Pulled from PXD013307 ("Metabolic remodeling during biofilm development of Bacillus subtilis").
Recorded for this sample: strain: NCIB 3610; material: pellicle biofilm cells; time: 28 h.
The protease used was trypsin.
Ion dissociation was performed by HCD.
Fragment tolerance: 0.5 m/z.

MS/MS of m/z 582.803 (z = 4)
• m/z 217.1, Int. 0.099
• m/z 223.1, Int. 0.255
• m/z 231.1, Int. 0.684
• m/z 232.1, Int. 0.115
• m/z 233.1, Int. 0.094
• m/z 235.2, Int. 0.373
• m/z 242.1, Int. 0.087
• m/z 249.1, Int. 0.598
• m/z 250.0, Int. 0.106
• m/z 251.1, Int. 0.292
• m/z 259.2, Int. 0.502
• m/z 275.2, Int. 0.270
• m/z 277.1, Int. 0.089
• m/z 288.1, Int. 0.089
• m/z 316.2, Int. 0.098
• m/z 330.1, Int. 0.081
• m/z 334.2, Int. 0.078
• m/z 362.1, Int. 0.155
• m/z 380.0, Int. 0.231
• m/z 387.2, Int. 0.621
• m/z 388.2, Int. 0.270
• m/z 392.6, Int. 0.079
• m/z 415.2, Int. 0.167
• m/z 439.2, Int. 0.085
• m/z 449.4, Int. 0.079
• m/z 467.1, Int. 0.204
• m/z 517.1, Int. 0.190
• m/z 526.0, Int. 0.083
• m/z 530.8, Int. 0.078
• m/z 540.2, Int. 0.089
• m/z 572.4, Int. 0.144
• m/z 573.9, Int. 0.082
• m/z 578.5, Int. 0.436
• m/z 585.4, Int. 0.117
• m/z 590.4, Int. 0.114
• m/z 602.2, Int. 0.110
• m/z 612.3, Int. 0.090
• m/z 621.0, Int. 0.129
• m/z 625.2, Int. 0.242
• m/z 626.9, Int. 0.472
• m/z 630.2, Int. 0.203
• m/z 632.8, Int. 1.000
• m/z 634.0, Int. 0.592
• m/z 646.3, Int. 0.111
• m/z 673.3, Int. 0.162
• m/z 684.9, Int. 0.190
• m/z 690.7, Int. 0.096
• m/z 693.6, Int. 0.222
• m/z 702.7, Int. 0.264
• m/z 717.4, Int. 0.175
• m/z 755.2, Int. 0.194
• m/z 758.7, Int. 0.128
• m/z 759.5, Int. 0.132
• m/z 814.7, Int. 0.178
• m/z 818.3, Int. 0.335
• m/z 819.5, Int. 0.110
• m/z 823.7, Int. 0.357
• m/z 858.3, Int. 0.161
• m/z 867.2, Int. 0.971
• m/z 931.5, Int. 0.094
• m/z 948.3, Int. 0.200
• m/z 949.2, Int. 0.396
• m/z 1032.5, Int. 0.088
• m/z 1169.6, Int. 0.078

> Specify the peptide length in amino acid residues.
20 residues in total.

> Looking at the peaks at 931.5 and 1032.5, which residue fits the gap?
The separation is 101.0, consistent with threonine (T) at residue mass 101.0.

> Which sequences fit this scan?
EFGVYSELHPHTLTAEEIKK
Conf.: confident

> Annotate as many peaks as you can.
249.1: a2+ | 259.2: y4++ or b2-H2O+ | 275.2: y2+ | 277.1: b2+ | 316.2: b3-H2O+ | 334.2: b3+ | 415.2: b4-H2O+ | 517.1: y4+ or y9++ | 585.4: y10++ | 632.8: y16+++ | 646.3: y5+ | 684.9: y18+++ | 702.7: y12++ | 717.4: y6+ | 818.3: y7+ | 819.5: y7+ isotope | 823.7: y14++ | 867.2: y15++ | 931.5: y8+ | 948.3: y16++ | 1032.5: y9+ | 1169.6: y10+

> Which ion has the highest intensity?
At m/z 632.8 the ion is y16+++, which denotes the last 16 residues (YSELHPHTLTAEEIKK), charge 3+.

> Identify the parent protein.
GMP synthase [glutamine-hydrolyzing] (guaA, P29727), residues 28 to 47.

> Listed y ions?
y2, y5, y6, y7, y8, y9, y10, y12, y14, y15, y16 and y18.

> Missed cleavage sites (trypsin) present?
1, located after K19.